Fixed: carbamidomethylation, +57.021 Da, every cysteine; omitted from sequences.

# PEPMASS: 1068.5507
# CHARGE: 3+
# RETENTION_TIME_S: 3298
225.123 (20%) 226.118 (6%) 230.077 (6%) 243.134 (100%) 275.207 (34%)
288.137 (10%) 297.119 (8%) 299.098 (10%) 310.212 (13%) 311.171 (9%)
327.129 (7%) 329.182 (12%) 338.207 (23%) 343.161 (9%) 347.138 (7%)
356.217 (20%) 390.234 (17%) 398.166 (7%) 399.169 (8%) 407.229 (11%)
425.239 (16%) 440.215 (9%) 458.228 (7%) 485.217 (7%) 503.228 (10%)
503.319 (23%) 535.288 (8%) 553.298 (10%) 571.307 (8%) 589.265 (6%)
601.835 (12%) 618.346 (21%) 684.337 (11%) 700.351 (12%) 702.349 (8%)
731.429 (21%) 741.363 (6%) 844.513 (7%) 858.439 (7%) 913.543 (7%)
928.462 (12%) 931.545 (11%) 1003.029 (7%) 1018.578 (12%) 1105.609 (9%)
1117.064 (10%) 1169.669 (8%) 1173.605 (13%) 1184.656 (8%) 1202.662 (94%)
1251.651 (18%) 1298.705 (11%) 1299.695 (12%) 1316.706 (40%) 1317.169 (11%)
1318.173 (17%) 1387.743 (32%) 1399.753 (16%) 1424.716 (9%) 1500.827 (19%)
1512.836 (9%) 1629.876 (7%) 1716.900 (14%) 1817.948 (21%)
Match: ELISQMGVINDSVTSELANPSSSILDIDKK
Estimated probability: 99%
Alternatives: -
Chemical formula: C136H231N35O51S | Mass error: +0.7 ppm | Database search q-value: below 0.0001 | Protein match: Aspartate-semialdehyde dehydrogenase (asd, B6EIH6) | Protein's organism: Aliivibrio salmonicida | Neutral mass: 3202.630 Da | Residues the ladder does not order: E1-L2, S4-Q5, G7-V8, N10-V13
Ion assignments: 275.207 is y2; 390.234 is y3; 503.319 is y4; 618.346 is y5; 731.429 is y6; 844.513 is y7; 931.545 is y8; 1018.578 is y9; 1105.609 is y10; 1202.662 is y11; 601.835 is y11^2+; 1316.706 is y12; 1387.743 is y13; 1500.827 is y14; 1629.876 is y15; 1716.900 is y16; 1817.948 is y17; 1117.064 is y21^2+; 1173.605 is y22^2+; 1251.651 is y24^2+; 1317.169 is y25^2+; 1424.716 is y27^2+; 243.134 is b2; 356.217 is b3; 571.307 is b5; 702.349 is b6; 858.439 is b8; 913.543 is y8-H2O; 1184.656 is y11-H2O; 1298.705 is y12-H2O; 225.123 is b2-H2O; 338.207 is b3-H2O; 425.239 is b4-H2O; 684.337 is b6-H2O; 741.363 is b7-H2O; 230.077 is internal-ND; 288.137 is internal-MGV; 311.171 is internal-ISQ-H2O; 329.182 is internal-ISQ; 343.161 is internal-IND; 347.138 is internal-SQM

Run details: Species: Aliivibrio salmonicida LFI1238. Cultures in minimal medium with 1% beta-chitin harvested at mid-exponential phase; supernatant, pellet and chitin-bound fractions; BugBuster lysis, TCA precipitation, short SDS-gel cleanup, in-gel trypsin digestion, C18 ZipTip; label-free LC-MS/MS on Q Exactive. The sample: strain: LFI1238; medium: minimal medium with 1% beta-chitin as sole carbon source; time: mid-exponential phase. The peptides come from proteins digested with trypsin. Tandem mass spectra were obtained on Q Exactive by means of HCD fragmentation.